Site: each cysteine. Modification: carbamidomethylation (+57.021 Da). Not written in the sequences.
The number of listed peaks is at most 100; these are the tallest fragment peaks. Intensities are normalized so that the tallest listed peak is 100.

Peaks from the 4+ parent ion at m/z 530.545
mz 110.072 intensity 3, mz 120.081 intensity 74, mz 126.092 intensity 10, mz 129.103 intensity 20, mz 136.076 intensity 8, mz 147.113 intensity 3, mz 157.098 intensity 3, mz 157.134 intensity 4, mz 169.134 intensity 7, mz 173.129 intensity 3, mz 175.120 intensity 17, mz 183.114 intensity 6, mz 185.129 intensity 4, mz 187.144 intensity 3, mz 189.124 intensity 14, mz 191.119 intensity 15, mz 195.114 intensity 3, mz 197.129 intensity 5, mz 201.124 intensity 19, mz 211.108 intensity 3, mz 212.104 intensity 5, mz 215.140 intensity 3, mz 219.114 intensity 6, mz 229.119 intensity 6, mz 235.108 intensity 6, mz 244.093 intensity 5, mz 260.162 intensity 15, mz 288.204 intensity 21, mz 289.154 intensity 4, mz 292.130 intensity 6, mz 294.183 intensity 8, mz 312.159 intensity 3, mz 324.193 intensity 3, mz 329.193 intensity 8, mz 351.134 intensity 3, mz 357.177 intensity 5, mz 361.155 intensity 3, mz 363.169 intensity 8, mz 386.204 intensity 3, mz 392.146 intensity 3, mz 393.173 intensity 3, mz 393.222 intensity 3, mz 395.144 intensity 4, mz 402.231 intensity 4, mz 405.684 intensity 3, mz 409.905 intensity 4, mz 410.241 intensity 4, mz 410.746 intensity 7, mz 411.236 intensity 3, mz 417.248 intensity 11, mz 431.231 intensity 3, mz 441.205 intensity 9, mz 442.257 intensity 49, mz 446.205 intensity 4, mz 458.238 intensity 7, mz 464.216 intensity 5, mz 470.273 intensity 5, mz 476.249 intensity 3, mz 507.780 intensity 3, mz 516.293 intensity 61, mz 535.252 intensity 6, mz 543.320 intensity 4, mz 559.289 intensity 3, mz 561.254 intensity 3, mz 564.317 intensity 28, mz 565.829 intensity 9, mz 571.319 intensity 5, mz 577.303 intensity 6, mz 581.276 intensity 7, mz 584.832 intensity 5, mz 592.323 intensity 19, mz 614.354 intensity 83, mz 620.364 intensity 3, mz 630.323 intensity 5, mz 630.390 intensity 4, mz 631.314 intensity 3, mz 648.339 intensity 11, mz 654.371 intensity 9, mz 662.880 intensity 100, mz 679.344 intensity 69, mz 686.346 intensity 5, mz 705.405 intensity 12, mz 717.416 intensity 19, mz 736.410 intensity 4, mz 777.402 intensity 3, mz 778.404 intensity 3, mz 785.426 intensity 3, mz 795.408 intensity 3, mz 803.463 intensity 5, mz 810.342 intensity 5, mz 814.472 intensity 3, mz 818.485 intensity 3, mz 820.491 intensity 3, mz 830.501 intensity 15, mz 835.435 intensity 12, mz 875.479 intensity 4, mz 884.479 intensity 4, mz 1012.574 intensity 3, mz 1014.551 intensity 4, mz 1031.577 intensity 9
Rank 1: IATYQAFPPVPNPPRPPTR
Confidence: 99%
Mods: none
Elemental formula: C99H151N27O25
Calculated monoisotopic mass: 2118.1374 Da
Protein match: Beta-arrestin-2 (ARRB2, P32121)
Location: 82-100
Species: Homo sapiens
Precursor neutral mass: 2118.151 Da
Peak annotations: 662.880 y12²⁺, 614.354 y11²⁺, 120.081 immonium F, 516.293 y9²⁺, 442.257 y12³⁺, 175.120 y1, 191.119 int(AF-CO), 648.339 b6, 654.371 y12-NH3²⁺, 1031.577 y9, 565.829 y10²⁺, 136.076 immonium Y, 363.169 int(YQA), 294.183 int(PPV), 410.746 y7²⁺, 169.134 int(PV-CO), 219.114 int(AF), 292.130 int(YQ), 577.303 b5, 464.216 int(ATYQ), 470.273 y4, 212.104 int(PN), 630.323 b6-H2O, 197.129 int(PV), 803.463 y7-NH3, 1014.551 y9-NH3, 157.134 a2, 402.231 y7-NH3²⁺, 410.241 y11³⁺+i, 185.129 b2, 736.410 y13²⁺, 409.905 y11³⁺, 820.491 y7, 559.289 b5-H2O, 795.408 b7, 431.231 b4-H2O, 777.402 b7-H2O, 195.114 int(PP), 507.780 y9-NH3²⁺, 631.314 b6-NH3

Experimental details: The sample was sourced from Homo sapiens. Fragmentation used: HCD.